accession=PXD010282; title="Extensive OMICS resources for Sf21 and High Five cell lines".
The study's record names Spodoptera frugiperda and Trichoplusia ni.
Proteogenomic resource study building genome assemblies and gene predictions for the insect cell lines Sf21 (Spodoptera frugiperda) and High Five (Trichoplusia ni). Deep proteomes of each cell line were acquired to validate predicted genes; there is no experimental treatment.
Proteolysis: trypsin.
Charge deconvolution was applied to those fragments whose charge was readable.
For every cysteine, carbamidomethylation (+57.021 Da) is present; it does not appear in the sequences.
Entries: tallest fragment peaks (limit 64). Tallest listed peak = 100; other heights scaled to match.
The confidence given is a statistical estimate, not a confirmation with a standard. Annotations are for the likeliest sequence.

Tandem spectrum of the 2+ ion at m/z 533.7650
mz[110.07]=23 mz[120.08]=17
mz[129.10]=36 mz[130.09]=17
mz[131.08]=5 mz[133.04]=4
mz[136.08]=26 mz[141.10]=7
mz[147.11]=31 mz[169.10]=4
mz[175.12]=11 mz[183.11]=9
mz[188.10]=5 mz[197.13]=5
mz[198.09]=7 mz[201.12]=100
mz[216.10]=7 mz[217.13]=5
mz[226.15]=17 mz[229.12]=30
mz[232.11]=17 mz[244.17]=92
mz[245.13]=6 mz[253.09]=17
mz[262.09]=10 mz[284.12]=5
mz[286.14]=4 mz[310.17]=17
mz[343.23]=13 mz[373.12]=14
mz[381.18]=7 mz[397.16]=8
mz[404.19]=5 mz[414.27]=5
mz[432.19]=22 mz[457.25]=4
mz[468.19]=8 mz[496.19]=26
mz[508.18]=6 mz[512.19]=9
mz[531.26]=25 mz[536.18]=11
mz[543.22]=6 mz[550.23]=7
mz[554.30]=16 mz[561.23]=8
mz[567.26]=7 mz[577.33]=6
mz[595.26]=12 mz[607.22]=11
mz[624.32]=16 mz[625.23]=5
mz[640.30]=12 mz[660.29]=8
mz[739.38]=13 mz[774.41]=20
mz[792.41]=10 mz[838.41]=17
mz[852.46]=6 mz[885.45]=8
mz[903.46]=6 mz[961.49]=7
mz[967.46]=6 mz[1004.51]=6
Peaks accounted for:
  147.11 y1
  244.17 y2
  343.23 y3
  414.27 y4
  577.33 y5
  838.41 y8
  967.46 y9
  229.12 b2
  286.14 b3
  129.10 y1-H2O
  130.09 y1-NH3
  226.15 y2-H2O
  774.41 y8-CH4SO
  903.46 y9-CH4SO
  201.12 a2
  262.09 int GGM[+15.9949]
  136.08 immonium Y
ID: VEGGM[+15.9949]YAVPK
Confidence: confident
Other possibilities: n/a
Modifications: oxidation on M5
Chemical formula: C47H75N11O15S
Error: -1.0 ppm
Explained intensity: 48%
Observed mass: 1065.515 Da
Residues whose order the peaks leave open: G4-M5